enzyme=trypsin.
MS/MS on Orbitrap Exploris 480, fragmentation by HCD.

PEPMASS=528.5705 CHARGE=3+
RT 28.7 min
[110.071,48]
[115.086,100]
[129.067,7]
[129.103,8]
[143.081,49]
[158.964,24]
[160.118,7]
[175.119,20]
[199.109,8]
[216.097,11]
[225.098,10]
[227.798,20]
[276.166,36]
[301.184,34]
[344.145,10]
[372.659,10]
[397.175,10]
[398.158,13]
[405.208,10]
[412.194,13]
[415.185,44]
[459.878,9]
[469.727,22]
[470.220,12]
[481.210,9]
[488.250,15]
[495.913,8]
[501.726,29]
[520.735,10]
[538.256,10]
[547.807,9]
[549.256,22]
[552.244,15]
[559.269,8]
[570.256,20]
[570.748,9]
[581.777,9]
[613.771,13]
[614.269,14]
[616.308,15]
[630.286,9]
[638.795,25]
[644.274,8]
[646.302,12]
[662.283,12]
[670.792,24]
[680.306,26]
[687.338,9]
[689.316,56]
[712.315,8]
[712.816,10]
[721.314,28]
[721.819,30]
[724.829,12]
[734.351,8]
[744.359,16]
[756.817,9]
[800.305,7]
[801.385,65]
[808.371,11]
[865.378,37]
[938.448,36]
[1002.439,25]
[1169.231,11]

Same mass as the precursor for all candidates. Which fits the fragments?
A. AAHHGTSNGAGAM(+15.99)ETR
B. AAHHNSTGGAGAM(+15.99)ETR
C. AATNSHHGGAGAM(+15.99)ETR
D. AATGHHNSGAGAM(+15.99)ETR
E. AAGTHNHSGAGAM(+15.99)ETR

C

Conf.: 0.99
What each peak is: a2 at 115.086 | y9-CH4SO at 801.385 | y14-CH4SO^2 at 689.316 | b2 at 143.081 | imm(H) at 110.071 | y9 at 865.378 | y10-CH4SO at 938.448 | y2 at 276.166 | y14^2 isotope at 721.819 | y10^2 at 501.726 | y14^2 at 721.314 | y6 at 680.306 | y10 at 1002.439 | y13-CH4SO^2 at 638.795 | y13^2 at 670.792 | y10-CH4SO^2 at 469.727 | y1 at 175.119 | y11^2 at 570.256 | y8-CH4SO at 744.359 | y4 at 552.244 | y6-CH4SO at 616.308 | y4-CH4SO at 488.250 | y12^2 isotope at 614.269 | y12^2 at 613.771 | y6-H2O at 662.283 | int TN at 216.097 | y8 at 808.371 | int SH at 225.098 | y3 at 405.208 | y11-CH4SO^2 at 538.256 | y14-H2O^2 isotope at 712.816 | y7-CH4SO at 687.338 | b11^2 at 481.210 | y14-H2O^2 at 712.315 | int GA at 129.067